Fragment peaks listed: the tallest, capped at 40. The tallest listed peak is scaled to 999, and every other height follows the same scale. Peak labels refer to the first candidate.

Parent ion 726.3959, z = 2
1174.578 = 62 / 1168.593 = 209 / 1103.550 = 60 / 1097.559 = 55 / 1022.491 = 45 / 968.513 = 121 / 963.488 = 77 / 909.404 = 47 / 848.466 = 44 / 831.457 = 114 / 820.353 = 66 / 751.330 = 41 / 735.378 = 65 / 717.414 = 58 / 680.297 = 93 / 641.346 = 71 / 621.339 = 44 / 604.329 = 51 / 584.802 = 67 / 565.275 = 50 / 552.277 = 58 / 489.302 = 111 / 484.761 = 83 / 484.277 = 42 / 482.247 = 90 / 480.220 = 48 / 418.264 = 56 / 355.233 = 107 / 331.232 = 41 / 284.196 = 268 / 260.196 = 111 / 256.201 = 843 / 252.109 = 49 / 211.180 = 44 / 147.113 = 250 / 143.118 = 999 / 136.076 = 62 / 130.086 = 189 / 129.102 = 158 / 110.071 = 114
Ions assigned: 147.113 y1+ +K | 260.196 y2+ +I | 331.232 y3+ +A | 418.264 y4+ +S | 489.302 y5+ +A | 604.329 y6+ +D | 717.414 y7+ +L | 831.457 y8+ +N | 968.513 y9+ +H | 484.761 y9++ | 1097.559 y10+ +E | 1168.593 y11+ +A | 584.802 y11++ | 641.346 y12++ +L | 284.196 b2+ +(cam)-LL | 355.233 b3+ +A | 484.277 b4+ +E | 621.339 b5+ +H | 735.378 b6+ +N | 848.466 b7+ +L | 963.488 b8+ +D | 482.247 b8++ | 129.102 y1-H2O+ | 130.086 y1-NH3+ | 1103.550 b10-H2O+ | 552.277 b10-H2O++ | 1174.578 b11-H2O+ | 143.118 a1+ | 256.201 a2+ | 252.109 HN internal | 480.220 HNLD internal | 110.071 immonium H
Match: (cam)-LLAEHNLDASAIK, 0.85
Modified residues: carbamidomethylation on the N-terminus; Precursor mass error: -0.5 ppm; Matched intensity: 91%; Bond coverage: 12 of 12; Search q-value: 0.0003; Organism: Escherichia coli; Observed mass: 1450.777 Da; Order not fixed by the main ion series: none

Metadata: The analysed material came from Escherichia coli. Cleavage enzyme: trypsin. Instrument: Q Exactive, HCD.